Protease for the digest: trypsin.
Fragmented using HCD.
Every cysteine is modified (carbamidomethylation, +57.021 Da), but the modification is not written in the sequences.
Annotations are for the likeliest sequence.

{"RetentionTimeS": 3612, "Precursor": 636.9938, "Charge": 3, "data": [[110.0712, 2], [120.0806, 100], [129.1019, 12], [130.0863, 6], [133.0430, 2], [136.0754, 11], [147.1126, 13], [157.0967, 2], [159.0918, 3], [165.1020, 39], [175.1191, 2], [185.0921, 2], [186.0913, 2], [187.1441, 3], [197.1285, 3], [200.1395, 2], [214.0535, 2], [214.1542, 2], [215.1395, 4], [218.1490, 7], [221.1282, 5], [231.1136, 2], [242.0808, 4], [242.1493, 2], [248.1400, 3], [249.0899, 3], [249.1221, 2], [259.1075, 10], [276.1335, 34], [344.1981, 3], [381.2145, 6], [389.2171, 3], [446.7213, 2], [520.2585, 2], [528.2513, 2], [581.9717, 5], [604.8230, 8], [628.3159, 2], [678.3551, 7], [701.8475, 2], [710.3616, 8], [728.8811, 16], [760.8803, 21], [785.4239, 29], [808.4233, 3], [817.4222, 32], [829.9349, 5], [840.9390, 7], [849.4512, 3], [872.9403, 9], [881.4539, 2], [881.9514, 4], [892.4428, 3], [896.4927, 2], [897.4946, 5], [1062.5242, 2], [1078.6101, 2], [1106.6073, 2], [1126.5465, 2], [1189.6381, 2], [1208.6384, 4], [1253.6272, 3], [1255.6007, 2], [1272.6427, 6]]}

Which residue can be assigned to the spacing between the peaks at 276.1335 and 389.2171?
They sit 113.0836 apart, and that matches leucine or isoleucine (L/I) (residue mass 113.0841).

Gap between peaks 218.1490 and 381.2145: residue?
Observed 163.0655, residue mass 163.0633, matched to tyrosine (Y).

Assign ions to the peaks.
147.1126: y1, 218.1490: y2, 381.2145: y3, 528.2513: y4, 1062.5242: y8, 1272.6427: y10, 710.3616: y11^2+, 760.8803: y12^2+, 817.4222: y13^2+, 881.4539: y14^2+, 276.1335: b2, 389.2171: b3, 881.9514: b14^2+, 129.1019: y1-H2O, 130.0863: y1-NH3, 200.1395: y2-H2O, 1208.6384: y10-CH4SO, 1255.6007: y10-NH3, 628.3159: y10-NH3^2+, 678.3551: y11-CH4SO^2+, 701.8475: y11-NH3^2+, 728.8811: y12-CH4SO^2+, 785.4239: y13-CH4SO^2+, 808.4233: y13-H2O^2+, 849.4512: y14-CH4SO^2+, 259.1075: b2-NH3, 872.9403: b14-H2O^2+, 248.1400: a2, 187.1441: int(LT-CO), 197.1285: int(LT-H2O), 214.1542: int(QL-CO), 215.1395: int(LT), 221.1282: int(TF-CO), 231.1136: int(TF-H2O), 242.1493: int(QL), 249.1221: int(TF), 120.0806: immonium F, 136.0754: immonium Y

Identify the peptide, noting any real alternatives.
FQLTFPLRTNYM(ox)YAK
Certainty: 0.99

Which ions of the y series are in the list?
y1, y2, y3, y4, y8, y10, y11, y12, y13 and y14.

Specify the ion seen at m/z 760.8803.
The peak at m/z 760.8803 comes from y12^2+, that is, the last 12 residues (TFPLRTNYMYAK), charge 2+.

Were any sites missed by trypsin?
1 skipped, after R8.